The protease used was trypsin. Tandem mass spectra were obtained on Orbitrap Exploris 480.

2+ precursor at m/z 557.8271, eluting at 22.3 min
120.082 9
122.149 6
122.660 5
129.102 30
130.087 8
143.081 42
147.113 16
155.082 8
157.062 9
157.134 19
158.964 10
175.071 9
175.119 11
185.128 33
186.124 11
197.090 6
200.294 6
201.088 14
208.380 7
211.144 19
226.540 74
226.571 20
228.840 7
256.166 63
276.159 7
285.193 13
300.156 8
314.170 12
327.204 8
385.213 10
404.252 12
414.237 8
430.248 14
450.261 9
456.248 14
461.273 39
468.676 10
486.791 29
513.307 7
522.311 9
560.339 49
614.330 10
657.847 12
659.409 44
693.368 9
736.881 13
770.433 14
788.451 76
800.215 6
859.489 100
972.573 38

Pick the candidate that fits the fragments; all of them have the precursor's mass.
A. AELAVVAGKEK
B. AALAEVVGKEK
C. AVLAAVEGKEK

Selected: B, AALAEVVGKEK.

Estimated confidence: very high, 99%
Ion assignments:
129.102,y(1)-H2O
130.087,y(1)-NH3
143.081,b(2)
147.113,y(1)
157.134,int. AL-CO
185.128,int. AL
186.124,int. GK
201.088,int. AE
256.166,b(3)
276.159,y(2)
285.193,int. VGK
300.156,int. AEV
314.170,int. LAE
327.204,b(4)
404.252,y(3)
414.237,int. VGKE
430.248,y(8)++
456.248,b(5)
461.273,y(4)
486.791,y(9)++
513.307,y(10)-H2O++
522.311,y(10)++
560.339,y(5)
659.409,y(6)
770.433,y(7)-H2O
788.451,y(7)
859.489,y(8)
972.573,y(9)